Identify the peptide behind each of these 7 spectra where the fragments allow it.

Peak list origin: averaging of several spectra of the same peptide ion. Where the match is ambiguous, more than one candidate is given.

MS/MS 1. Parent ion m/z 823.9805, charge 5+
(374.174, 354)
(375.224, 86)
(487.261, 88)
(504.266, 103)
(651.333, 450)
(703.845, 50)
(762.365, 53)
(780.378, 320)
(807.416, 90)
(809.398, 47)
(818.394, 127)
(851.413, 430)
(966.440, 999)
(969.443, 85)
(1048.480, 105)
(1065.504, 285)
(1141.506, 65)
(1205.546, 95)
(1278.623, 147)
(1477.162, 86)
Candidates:
1) LMEIAQQQHAQQQTAGADASANN(+0.98)AKDDDVVDAEFEEVK, 45%
2) LMEIAQQQHAQQQTAGADASAN(+0.98)NAKDDDVVDAEFEEVK, 45%
The site of the modification is ambiguous.
Assigned peaks for the first candidate: {"b3": 374.174, "y3": 375.224, "b4": 487.261, "y4": 504.266, "y5": 651.333, "b12++": 703.845, "y6-H2O": 762.365, "y6": 780.378, "b14-H2O++": 809.398, "b14++": 818.394, "y7": 851.413, "y8": 966.440, "y17++": 969.443, "y19++": 1048.480, "y9": 1065.504, "y21++": 1141.506, "y23++": 1205.546, "b11": 1278.623}

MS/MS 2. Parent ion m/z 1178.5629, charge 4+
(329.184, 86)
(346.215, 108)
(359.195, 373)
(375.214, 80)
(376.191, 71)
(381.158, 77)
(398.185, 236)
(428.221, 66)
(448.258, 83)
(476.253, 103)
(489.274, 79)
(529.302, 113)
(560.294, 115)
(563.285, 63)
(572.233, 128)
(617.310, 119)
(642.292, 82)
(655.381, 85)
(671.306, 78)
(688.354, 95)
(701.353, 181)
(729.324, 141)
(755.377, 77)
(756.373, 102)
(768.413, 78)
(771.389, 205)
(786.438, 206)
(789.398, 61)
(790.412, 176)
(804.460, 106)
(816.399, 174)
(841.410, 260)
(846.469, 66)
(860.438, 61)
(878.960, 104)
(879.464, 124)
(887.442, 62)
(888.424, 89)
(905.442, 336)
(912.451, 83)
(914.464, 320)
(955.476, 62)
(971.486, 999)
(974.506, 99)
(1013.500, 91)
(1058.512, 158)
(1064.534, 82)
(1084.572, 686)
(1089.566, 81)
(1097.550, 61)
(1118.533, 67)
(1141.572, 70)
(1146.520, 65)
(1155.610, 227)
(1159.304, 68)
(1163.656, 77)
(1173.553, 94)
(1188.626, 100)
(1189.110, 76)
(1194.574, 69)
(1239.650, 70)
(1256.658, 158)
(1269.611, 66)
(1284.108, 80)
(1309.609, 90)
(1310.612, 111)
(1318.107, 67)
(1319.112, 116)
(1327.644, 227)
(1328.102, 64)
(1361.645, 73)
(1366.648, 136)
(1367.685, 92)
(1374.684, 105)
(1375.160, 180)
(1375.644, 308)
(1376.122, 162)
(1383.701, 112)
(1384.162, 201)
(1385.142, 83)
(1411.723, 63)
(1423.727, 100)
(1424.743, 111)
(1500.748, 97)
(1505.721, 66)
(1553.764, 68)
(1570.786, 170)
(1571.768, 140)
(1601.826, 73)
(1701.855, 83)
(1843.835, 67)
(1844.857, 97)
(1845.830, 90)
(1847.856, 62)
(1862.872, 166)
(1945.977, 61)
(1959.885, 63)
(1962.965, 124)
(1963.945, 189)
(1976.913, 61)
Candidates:
1) LSNFSNLDPDM(+15.99)LNKPFDPNNDYSIPYIWGATAIGVNGDAVDPK, 90%
Assigned peaks: {"y3": 359.195, "y5": 529.302, "internal-PYIW": 560.294, "internal-PYIWG": 617.310, "internal-PYIWGA": 688.354, "y7": 701.353, "y9": 914.464, "y10": 971.486, "y11": 1084.572, "y12": 1155.610, "y13": 1256.658, "b23++": 1328.102, "y15-NH3": 1367.685, "b24-H2O++": 1375.644, "b24-NH3++": 1376.122, "y29++": 1553.764, "y16": 1570.786, "y16 isotope": 1571.768}

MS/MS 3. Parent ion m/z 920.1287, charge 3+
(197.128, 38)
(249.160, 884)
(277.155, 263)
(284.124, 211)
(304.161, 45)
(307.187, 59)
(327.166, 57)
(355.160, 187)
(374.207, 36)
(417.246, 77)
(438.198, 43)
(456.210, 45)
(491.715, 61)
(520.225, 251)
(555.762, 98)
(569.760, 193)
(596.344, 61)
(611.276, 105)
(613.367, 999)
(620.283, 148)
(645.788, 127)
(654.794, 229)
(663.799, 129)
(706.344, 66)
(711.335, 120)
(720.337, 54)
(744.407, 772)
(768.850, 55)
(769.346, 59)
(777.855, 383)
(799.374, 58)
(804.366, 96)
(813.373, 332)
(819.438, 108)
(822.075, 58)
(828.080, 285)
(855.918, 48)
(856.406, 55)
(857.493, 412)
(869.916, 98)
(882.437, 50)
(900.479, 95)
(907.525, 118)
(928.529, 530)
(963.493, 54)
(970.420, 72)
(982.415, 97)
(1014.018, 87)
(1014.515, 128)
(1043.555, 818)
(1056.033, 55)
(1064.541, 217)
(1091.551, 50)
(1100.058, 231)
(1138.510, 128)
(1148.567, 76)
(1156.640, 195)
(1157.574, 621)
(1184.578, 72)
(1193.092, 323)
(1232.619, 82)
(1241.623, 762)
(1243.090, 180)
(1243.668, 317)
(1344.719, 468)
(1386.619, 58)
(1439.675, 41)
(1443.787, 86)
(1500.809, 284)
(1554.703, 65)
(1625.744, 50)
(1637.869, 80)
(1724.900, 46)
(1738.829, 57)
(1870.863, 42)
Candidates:
1) LYPAN(+0.98)ATTNSSHGVTSIDAIMPVLER, 99%
Assigned peaks: {"internal-PV": 197.128, "a2": 249.160, "b2": 277.155, "internal-PAN(+0.98)": 284.124, "y2": 304.161, "y5++": 307.187, "internal-PAN(+0.98)A": 355.160, "b3": 374.207, "y3": 417.246, "internal-PAN(+0.98)AT": 456.210, "y5-NH3": 596.344, "y5": 613.367, "y6": 744.407, "y15++": 819.438, "y24+++": 828.080, "y7": 857.493, "y25+++": 882.437, "y8": 928.529, "y18++": 963.493, "y19++": 1014.018, "y19++ isotope": 1014.515, "y9": 1043.555, "y20-NH3++": 1056.033, "y20++": 1064.541, "y21-NH3++": 1091.551, "y21++": 1100.058, "y22-H2O++": 1148.567, "y10": 1156.640, "y22++": 1157.574, "y23-NH3++": 1184.578, "y23++": 1193.092, "y24-H2O++": 1232.619, "y24++": 1241.623, "y11": 1243.668, "y12": 1344.719, "y13": 1443.787, "y14": 1500.809, "y15": 1637.869, "y16": 1724.900}

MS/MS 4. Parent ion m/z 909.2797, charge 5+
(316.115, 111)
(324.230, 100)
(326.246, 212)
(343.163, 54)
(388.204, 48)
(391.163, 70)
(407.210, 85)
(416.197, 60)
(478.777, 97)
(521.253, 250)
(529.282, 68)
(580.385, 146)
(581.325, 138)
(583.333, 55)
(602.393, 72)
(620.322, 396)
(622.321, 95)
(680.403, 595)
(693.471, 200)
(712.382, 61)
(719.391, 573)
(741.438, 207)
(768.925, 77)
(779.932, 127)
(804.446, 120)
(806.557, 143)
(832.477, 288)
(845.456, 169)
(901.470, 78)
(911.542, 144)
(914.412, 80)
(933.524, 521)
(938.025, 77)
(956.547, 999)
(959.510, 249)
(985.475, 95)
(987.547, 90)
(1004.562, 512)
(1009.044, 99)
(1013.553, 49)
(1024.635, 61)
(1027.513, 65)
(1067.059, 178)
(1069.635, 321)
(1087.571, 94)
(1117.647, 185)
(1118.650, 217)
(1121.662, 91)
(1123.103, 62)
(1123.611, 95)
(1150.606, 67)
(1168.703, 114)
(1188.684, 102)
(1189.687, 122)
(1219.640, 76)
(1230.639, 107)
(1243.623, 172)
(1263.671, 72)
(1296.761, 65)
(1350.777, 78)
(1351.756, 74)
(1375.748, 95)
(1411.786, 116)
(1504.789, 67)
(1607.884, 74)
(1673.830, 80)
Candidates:
1) LLVMGGGIIGLEMGTVYHALGSQIDVVEMFDQVIPAADKDIVK, 90%
Assigned peaks: {"b3": 326.246, "internal-DQV": 343.163, "internal-FDQ": 391.163, "y9++": 478.777, "y5": 602.393, "b8": 741.438, "y14++": 779.932, "y15++": 845.456, "y16-NH3++": 901.470, "b10": 911.542, "y9": 956.547, "y17++": 959.510, "y18++": 1009.044, "b20++": 1013.553, "b11": 1024.635, "y10": 1069.635, "y20++": 1123.103, "y20++ isotope": 1123.611, "y11": 1168.703, "y22++": 1230.639, "b25++": 1263.671, "y12": 1296.761, "y13": 1411.786}

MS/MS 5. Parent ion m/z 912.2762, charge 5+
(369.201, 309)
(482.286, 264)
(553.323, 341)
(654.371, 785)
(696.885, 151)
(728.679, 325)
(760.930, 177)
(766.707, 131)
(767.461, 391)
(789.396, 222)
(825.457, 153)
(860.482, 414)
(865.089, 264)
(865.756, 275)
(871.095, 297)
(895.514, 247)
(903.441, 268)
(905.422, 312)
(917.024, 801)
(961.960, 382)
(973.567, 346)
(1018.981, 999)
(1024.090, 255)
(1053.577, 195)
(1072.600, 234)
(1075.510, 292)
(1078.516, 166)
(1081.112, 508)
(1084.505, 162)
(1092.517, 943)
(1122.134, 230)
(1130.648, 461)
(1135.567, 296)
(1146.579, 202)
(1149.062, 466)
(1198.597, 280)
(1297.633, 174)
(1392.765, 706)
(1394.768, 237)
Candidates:
1) MDGNKQEAALGAGAAHSEALNFIVN(+0.98)TILAQKPELSAQLTAIGHR, 65%
2) MDGNKQEAALGAGAAHSEALN(+0.98)FIVNTILAQKPELSAQLTAIGHR, 20%
The site of the modification is ambiguous.
Assigned peaks for the first candidate: {"y3": 369.201, "y4": 482.286, "y5": 553.323, "y6": 654.371, "y13++": 696.885, "b22+++": 728.679, "y14++": 760.930, "y7": 767.461, "y16++": 860.482, "y8": 895.514, "b19++": 905.422, "y17++": 917.024, "b20++": 961.960, "y18++": 973.567, "b21++": 1018.981, "y19++": 1024.090, "y10": 1053.577, "y20-H2O++": 1072.600, "b22++": 1092.517, "y21-H2O++": 1122.134, "b23++": 1149.062, "b24++": 1198.597, "y13": 1392.765}

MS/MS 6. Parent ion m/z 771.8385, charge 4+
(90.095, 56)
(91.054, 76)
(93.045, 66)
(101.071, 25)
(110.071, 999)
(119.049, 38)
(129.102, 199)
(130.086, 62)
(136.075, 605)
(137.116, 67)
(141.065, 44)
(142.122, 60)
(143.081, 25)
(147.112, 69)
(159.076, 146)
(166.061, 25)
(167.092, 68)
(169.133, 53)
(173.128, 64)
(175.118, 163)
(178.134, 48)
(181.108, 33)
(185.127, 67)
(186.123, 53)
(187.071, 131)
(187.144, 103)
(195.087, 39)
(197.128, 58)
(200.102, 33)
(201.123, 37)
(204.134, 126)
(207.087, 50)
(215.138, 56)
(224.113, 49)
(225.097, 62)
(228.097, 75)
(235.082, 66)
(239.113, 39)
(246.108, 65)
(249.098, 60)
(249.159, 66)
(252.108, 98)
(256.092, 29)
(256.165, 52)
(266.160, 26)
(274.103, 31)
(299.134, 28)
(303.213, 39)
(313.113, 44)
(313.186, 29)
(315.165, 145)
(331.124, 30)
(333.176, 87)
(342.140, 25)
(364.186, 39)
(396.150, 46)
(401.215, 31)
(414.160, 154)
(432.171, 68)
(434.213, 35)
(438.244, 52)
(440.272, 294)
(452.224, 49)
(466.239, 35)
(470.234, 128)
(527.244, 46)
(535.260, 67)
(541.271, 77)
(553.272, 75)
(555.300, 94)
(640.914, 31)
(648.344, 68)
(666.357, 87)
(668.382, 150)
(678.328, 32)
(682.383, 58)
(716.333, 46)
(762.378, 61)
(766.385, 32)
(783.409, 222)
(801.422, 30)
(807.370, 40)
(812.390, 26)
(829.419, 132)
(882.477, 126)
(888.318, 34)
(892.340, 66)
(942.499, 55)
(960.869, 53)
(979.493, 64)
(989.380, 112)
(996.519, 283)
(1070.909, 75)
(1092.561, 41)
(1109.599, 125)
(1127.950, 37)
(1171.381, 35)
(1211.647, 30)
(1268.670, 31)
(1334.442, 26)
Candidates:
1) LTNHSLYLYGHCAEGDCREDEHAHEGK, 99%
Assigned peaks: {"immonium H": 110.071, "y1-H2O": 129.102, "y1-NH3": 130.086, "immonium Y": 136.075, "y1": 147.112, "y3++": 167.092, "y2-H2O": 186.123, "a2": 187.144, "b2-H2O": 197.128, "y2": 204.134, "b2": 215.138, "y3-H2O": 315.165, "y3": 333.176, "internal-SLY": 364.186, "internal-GDCR": 432.171, "a4": 438.244, "y4-H2O": 452.224, "b4": 466.239, "y4": 470.234, "b5-H2O": 535.260, "y5": 541.271, "b5": 553.272, "b6-H2O": 648.344, "b6": 666.357, "y6": 678.328, "a7": 801.422, "y7": 807.370, "b7-NH3": 812.390, "b7": 829.419, "b8": 942.499}

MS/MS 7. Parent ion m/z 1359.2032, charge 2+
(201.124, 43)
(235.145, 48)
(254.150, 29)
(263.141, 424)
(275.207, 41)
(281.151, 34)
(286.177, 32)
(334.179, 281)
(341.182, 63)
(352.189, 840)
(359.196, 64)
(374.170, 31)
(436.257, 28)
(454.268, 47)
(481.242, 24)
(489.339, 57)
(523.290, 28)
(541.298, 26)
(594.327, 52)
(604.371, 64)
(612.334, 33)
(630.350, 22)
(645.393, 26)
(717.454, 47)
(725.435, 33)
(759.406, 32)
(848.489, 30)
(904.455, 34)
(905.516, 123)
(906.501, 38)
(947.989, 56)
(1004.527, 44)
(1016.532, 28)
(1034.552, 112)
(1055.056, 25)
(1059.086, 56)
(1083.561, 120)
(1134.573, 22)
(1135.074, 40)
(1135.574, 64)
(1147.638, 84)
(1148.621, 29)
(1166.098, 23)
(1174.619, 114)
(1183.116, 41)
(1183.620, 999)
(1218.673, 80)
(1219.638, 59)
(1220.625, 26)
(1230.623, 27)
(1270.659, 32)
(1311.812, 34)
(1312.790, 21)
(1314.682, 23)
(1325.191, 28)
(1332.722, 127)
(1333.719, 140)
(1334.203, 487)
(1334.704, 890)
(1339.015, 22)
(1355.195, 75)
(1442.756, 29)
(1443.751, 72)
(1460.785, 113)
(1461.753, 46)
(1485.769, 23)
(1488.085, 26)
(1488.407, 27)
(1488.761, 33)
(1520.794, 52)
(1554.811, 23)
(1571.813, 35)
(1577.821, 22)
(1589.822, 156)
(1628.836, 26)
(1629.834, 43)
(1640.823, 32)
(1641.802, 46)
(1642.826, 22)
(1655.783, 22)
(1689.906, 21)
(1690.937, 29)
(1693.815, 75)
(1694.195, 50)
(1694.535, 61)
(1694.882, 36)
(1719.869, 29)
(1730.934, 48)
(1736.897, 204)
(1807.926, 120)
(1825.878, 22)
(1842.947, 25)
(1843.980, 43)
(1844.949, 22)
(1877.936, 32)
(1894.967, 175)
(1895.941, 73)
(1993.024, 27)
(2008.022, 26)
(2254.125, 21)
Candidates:
1) VTQIDVSAAEKPGM(+15.99)VNVQRLEFGRG, 60%
Assigned peaks: {"b2": 201.124, "b14": 1443.751, "y13-H2O": 1460.785, "y13-NH3": 1461.753}

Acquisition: Origin (species): Escherichia coli. Fragmentation used: HCD.